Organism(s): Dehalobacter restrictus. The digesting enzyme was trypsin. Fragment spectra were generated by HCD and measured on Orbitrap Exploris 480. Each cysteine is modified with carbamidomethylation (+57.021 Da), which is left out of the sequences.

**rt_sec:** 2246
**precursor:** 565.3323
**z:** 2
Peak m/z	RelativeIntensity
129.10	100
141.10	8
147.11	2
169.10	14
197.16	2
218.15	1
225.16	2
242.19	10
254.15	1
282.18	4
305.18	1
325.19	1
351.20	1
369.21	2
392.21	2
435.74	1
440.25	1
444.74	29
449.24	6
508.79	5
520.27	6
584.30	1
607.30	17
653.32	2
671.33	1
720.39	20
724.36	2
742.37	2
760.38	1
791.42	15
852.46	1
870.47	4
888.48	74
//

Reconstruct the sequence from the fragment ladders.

Neutral precursor mass: 1128.650 Da, from m/z 565.3323 at charge 2+.

y ions: C-terminus first, starting mass water plus a proton (19.018):
y1 147.11: +128.09 = K
y2 218.15: +71.04 = A
y3 305.18: +87.03 = S
y4 392.21: +87.03 = S
y5 449.24: +57.03 = G
y6 520.27: +71.03 = A
y7 607.30: +87.03 = S
y8 720.39: +113.09 = L/I
y9 791.42: +71.03 = A
y10 888.48: +97.06 = P
Taking the last y ion from MH+ leaves 241.18 = a gap (could be K + L/I, in either order)

So far the sequence reads [241.18]PALSAGSSAK, with masses in place of the unread parts. L = Leu or Ile.

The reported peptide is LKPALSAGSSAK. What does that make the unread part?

LK accounts for the 241.18 gap (calc. 241.179).
Total: 1128.650 Da calculated, 1128.650 Da from the precursor.

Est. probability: 99%
Fragment matches: y1-H2O at 129.10 | int PA-CO at 141.10 | y1 at 147.11 | int PA at 169.10 | y2 at 218.15 | b2-NH3 at 225.16 | b2 at 242.19 | int PAL at 282.18 | y3 at 305.18 | int PALS at 369.21 | y4 at 392.21 | y10-H2O(2+) at 435.74 | int PALSA at 440.25 | y10(2+) at 444.74 | y5 at 449.24 | y11(2+) at 508.79 | y6 at 520.27 | y7 at 607.30 | y8 at 720.39 | y9 at 791.42 | y10-H2O at 870.47 | y10 at 888.48